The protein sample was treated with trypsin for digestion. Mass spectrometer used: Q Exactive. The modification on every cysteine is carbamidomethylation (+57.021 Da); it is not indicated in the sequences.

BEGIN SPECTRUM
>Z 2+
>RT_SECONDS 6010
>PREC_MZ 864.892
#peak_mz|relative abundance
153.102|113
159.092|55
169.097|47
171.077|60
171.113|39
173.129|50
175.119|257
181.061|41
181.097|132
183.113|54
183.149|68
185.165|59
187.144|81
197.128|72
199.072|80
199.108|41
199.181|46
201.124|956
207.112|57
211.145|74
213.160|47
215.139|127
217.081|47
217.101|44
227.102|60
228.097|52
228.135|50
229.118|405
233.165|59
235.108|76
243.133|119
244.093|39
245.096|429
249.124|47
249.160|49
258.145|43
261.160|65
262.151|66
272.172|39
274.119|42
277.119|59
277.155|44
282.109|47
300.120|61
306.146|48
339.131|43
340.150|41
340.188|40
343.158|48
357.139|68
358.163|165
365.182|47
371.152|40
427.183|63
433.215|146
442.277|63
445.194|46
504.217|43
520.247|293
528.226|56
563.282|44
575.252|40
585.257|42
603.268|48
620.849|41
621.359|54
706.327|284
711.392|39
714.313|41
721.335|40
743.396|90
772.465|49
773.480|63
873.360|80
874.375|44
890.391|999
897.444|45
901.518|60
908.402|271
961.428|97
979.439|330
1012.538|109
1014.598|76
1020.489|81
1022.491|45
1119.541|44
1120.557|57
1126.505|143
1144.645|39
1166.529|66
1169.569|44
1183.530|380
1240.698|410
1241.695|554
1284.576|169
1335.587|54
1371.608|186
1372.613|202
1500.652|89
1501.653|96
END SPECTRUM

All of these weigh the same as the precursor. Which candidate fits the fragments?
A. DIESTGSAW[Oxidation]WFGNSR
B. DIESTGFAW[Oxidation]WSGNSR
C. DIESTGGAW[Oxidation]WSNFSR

DIESTGFAW[Oxidation]WSGNSR (B). How many b and y ions match? 13 for A, 16 for B and 11 for C.

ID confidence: 0.90
Fragment matches:
175.119 → y1 +R
262.151 → y2 +S
433.215 → y4 +GN
520.247 → y5 +S
706.327 → y6 +W
908.402 → y7 +W[Oxidation]
979.439 → y8 +A
1126.505 → y9 +F
1183.530 → y10 +G
1284.576 → y11 +T
1371.608 → y12 +S
1500.652 → y13 +E
229.118 → b2 +DI
358.163 → b3 +E
445.194 → b4 +S
603.268 → b6 +TG
890.391 → y7-H2O
961.428 → y8-H2O
340.150 → b3-H2O
427.183 → b4-H2O
528.226 → b5-H2O
585.257 → b6-H2O
201.124 → a2
199.072 → int(ES-H2O)
215.139 → int(IE-CO)
217.081 → int(ES)
243.133 → int(IE)
274.119 → int(AW[Oxidation])
306.146 → int(TGF)
159.092 → imm(W)
1372.613 → y12 iso1
1501.653 → y13 iso1